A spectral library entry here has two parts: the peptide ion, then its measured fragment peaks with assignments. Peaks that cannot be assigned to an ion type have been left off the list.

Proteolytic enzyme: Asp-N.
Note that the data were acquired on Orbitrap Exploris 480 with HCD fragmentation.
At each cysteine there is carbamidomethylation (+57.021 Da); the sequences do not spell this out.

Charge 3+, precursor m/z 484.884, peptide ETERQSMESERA
(199.071 37) internal-ES-H2O
(203.103 64) a2
(213.087 94) b2-H2O
(217.082 43) internal-ES
(229.130 84) y2-NH3
(246.156 135) y2
(357.164 110) b6-H2O++
(375.199 85) y3
(462.231 684) y4
(498.231 272) b4-H2O
(502.225 67) internal-ESER
(515.258 200) internal-TERQ
(538.744 34) y9-NH3++
(547.256 101) y9++
(573.263 298) y5-H2O
(591.274 999) y5
(602.772 47) y10-H2O++
(603.269 53) y10-NH3++
(611.778 271) y10++
(626.289 272) b5-H2O
(653.299 29) y11-H2O++
(662.303 183) y11++
(703.341 39) a6
(713.322 432) b6-H2O
(722.315 220) y6
(731.332 97) b6
(809.346 96) y7
(844.362 93) b7-H2O
(862.374 44) b7
Confidence: near certain

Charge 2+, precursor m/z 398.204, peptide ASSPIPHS
(131.082 116) a2
(141.066 67) b2-H2O
(157.061 33) internal-SS-H2O
(159.077 136) b2
(175.072 43) internal-SS
(183.150 126) internal-PI-CO
(207.125 40) internal-PH-CO
(211.144 98) internal-PI
(228.098 103) b3-H2O
(235.119 318) internal-PH
(243.109 222) y2
(266.648 59) y5-H2O++
(275.653 536) y5++
(310.165 158) y6-H2O++
(319.169 64) y6++
(322.152 200) y3-H2O
(340.162 999) y3
(453.246 110) y4
(550.298 169) y5
(637.333 59) y6
Confidence: near certain

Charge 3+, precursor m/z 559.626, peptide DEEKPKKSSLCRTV
(217.082 804) a2
(226.156 296) internal-KP
(245.077 491) b2
(475.758 257) y8++
(521.283 247) y13+++
(535.266 452) y4
(553.959 564) precursor-NH3+++
(588.333 999) y10++
(648.355 175) y5
(716.902 290) y12++
(735.384 374) y6
(822.417 520) y7
(950.518 246) y8
Confidence: near certain